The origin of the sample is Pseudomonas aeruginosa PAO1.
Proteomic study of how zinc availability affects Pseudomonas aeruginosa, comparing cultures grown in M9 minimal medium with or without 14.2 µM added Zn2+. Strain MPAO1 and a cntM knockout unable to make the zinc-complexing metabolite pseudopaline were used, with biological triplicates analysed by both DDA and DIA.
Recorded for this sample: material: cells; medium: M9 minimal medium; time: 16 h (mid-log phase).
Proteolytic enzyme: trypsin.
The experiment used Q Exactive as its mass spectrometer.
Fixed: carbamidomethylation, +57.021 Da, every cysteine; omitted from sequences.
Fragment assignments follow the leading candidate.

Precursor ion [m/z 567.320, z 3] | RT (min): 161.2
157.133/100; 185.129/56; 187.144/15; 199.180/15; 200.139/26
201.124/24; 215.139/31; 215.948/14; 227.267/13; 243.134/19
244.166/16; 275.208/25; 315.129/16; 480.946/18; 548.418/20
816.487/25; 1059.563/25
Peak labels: 157.133 [a2] | 185.129 [b2] | 187.144 [int TL-CO] | 215.139 [int TL] | 243.134 [int LE] | 275.208 [y2] | 315.129 [int DQA] | 816.487 [y7] | 1059.563 [y9]
Interpretation: ALLETLDQAIELDKK [probable]
Mods: none
Monoisotopic mass: 1698.9404 Da
Share of listed intensity explained: 68%
Cleavages seen: 4 of 14
Measured neutral mass: 1698.938 Da
Residues the ladder does not order: A1-L2, L3-L6, D7-Q8, A9-D13